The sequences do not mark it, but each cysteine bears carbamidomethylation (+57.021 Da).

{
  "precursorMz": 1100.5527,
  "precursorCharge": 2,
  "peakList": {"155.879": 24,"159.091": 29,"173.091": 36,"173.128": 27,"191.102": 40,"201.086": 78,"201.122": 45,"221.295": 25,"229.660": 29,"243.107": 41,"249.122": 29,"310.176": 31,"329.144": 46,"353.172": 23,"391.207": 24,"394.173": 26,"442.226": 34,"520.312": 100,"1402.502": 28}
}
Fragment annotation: 394.17 y3+, 201.09 b2+, 173.09 a2+, 159.09 imm(W)
Proposed peptide: EAMFALPAEKKWQIYCSK [low]
Observed mass: 2199.091 Da

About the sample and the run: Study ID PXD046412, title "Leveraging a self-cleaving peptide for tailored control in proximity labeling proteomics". Species sampled: Homo sapiens. Conditions of this sample: material: cells; extract: streptavidin pull-down of biotinylated proteins. Enzyme: trypsin. Mass spectrometer used: Q Exactive HF. The software merged each recognised isotope cluster into one peak at charge 1.